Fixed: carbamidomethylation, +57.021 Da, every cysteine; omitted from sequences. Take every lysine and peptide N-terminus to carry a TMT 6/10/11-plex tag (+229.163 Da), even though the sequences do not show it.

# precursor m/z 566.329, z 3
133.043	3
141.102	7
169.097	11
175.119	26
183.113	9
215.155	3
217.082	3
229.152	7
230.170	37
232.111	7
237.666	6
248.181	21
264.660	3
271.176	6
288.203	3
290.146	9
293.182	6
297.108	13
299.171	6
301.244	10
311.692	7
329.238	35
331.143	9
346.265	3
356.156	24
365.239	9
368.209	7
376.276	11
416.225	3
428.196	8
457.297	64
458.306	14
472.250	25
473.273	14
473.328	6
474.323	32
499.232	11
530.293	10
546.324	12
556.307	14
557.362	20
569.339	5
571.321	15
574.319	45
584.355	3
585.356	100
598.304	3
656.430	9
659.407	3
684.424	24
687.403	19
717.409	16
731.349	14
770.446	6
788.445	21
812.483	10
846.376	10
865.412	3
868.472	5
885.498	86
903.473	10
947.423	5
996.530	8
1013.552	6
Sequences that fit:
#1 VQQVQPAMQAVIR (confidence 0.99)
Modified residues: only the fixed ones
Share of listed intensity explained: 58%
Bonds covered: 10 of 12
Protein match: Protein Niban 2 (NIBAN2, Q96TA1)
Position in protein: 294-306
Measured neutral mass: 1695.965 Da
Fragment annotation: 585.356 b3, 885.498 y8, 457.297 b2, 230.170 cleaved tag, 329.238 b1, 175.119 y1, 684.424 b4, 788.445 y7, 557.362 a3, 717.409 y6, 458.306 y4, 499.232 internal PAMQA, 169.097 internal PA, 301.244 a1, 812.483 b5, 331.143 internal AMQ, 656.430 a4, 428.196 internal QPAM, 996.530 y9-17, 141.102 internal PA-28, 1013.552 y9, 271.176 y2-17, 299.171 internal QAV, 868.472 y8-17, 569.339 y5-17, 598.304 internal PAMQAV, 288.203 y2

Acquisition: Biological source: Homo sapiens. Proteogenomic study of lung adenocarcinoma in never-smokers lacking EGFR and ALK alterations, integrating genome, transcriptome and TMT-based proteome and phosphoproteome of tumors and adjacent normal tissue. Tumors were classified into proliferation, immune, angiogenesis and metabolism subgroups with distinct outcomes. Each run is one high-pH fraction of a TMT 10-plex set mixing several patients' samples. Sample conditions: material: lung tissue; clinical group: never-smoker lung adenocarcinoma without EGFR or ALK alteration; extract: tryptic peptides, high-pH reversed-phase fraction, global proteome; fraction: 2. Peptides were generated by digestion with trypsin. Spectra were recorded on Q Exactive using HCD fragmentation.